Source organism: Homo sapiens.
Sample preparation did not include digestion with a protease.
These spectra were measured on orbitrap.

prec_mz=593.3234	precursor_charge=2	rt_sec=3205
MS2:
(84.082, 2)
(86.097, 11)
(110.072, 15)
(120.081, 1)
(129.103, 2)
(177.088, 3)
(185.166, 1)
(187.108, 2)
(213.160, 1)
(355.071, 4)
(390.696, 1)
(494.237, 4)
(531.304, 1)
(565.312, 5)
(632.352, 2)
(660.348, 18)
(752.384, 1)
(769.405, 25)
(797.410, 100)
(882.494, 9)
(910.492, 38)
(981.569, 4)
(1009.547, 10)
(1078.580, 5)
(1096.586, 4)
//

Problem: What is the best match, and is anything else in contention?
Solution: RLFNEHLVSA
Estimated confidence: confident, 99%
Also possible: -

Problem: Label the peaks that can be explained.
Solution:
- 177.088: y2
- 531.304: b4
- 660.348: b5
- 797.410: b6
- 910.492: b7
- 1009.547: b8
- 1096.586: b9
- 390.696: b6-NH3 2+
- 1078.580: b9-H2O
- 632.352: a5
- 882.494: a7
- 981.569: a8
- 185.166: int(LV-CO)
- 187.108: int(VS)
- 213.160: int(LV)
- 494.237: int(NEHL)
- 86.097: Imm-L/I
- 110.072: Imm-H
- 120.081: Imm-F